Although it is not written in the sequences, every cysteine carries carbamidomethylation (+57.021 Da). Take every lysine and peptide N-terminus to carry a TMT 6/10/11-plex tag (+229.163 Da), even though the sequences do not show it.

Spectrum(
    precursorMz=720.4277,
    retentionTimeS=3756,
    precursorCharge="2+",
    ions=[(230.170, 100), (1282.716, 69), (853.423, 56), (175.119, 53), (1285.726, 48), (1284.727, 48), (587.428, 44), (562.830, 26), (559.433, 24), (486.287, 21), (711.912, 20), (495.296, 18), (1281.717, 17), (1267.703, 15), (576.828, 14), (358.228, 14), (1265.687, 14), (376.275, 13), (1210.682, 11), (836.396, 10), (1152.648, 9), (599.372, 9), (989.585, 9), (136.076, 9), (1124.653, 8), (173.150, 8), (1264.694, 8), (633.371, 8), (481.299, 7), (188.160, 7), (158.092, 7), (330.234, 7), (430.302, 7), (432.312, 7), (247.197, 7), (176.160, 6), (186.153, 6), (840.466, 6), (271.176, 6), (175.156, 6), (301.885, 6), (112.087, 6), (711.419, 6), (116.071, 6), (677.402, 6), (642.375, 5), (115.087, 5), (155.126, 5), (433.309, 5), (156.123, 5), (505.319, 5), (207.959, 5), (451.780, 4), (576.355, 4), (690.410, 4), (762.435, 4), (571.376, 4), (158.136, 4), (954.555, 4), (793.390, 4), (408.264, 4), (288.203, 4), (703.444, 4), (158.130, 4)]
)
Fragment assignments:
- 112.087: immonium R-NH3
- 136.076: immonium Y
- 158.092: y1-NH3+
- 175.119: y1+
- 230.170: intact tag
- 271.176: y2-NH3+
- 288.203: y2+
- 451.780: b4++
- 486.287: b5-H2O++
- 495.296: b5++
- 559.433: a1+
- 576.828: b6++
- 587.428: b1+
- 633.371: b7++
- 711.419: prec-H2O++
- 711.912: prec-NH3++
- 836.396: y7-NH3+
- 853.423: y7+
- 989.585: b5+
- 1124.653: a6+
- 1152.648: b6+
Ranked matches: {"KPMSSYLR": "confident"}
Modified residues: only the fixed ones | Elemental formula: C59[13C]8H112N14[15N]2O16S | Theoretical neutral mass: 1438.8372 Da | Error: +2.5 ppm | Intensity explained: 49% | Protein's organism: Mus musculus | Stretches of unproven order: P2-S4

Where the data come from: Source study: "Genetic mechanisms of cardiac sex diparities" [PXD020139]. The sample comes from Mus musculus. Conditions of this sample: material: heart; mixed conditions: sexes and strains or genotypes in one TMT set; fraction: 3. Proteolytic enzyme: trypsin. The fragmentation method was HCD, and the measurements were made on Q Exactive HF.